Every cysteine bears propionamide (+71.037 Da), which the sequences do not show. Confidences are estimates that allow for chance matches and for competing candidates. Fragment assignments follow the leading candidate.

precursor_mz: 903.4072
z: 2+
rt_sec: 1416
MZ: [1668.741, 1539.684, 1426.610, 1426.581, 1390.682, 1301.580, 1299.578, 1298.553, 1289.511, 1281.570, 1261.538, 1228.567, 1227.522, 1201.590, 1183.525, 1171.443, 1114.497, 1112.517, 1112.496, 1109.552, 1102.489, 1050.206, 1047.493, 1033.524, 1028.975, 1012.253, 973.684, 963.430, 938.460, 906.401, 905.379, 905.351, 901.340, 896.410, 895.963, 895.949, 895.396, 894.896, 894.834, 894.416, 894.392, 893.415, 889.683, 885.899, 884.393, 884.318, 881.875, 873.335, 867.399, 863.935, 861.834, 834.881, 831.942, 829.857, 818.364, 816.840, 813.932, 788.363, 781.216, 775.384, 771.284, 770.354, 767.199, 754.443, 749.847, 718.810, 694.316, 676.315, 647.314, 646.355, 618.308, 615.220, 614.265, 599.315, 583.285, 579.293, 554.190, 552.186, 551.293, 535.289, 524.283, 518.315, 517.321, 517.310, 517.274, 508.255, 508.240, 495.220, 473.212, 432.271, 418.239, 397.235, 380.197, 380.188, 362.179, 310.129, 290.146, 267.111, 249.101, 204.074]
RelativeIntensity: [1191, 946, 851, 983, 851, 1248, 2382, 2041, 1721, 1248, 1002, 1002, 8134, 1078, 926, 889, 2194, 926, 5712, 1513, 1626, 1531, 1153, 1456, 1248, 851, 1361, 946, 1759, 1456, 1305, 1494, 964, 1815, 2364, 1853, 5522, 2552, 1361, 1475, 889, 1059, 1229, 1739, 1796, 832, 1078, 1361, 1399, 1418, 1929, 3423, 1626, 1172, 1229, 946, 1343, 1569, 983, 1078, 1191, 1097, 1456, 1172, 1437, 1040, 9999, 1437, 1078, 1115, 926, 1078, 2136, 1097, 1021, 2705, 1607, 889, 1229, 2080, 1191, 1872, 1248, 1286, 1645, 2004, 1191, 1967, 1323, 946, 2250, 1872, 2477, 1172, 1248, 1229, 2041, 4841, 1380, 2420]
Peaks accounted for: [(290.146, "y2 +DR"), (418.239, "y3 +K"), (517.310, "y4 +V"), (646.355, "y5 +E"), (775.384, "y6 +E"), (938.460, "y7 +Y"), (1112.496, "y8 +C"), (1227.522, "y9 +N(deam)"), (614.265, "y9++"), (1298.553, "y10 +A"), (1426.610, "y11 +Q"), (1539.684, "y12 +L"), (770.354, "y12++"), (1668.741, "y13 +E"), (834.881, "y13++"), (267.111, "b2 +HE"), (380.197, "b3 +L"), (508.255, "b4 +Q"), (579.293, "b5 +A"), (694.316, "b6 +N(deam)"), (1289.511, "b10"), (249.101, "b2-H2O"), (362.179, "b3-H2O"), (676.315, "b6-H2O"), (749.847, "b12-H2O++"), (551.293, "a5"), (894.416, "parent-H2O++"), (894.896, "parent-NH3++")]
Match: HELQAN(deam)CYEEVKDR (prob. 99%)
Formula: C75H116N22O28S | Mass error: -2.9 ppm | Explained intensity: 41% | Source protein: Cofilin-1 (CFL1, P23528) | Protein positions: 133-146 | Organism: Homo sapiens | Measured neutral mass: 1804.800 Da

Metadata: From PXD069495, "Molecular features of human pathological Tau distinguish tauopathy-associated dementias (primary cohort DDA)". The specimen is from Homo sapiens. Recorded for this sample: material: cerebral cortex; clinical group: chronic traumatic encephalopathy; extract: sarkosyl-insoluble fraction. The digestion used trypsin. Source instrument: timsTOF Pro.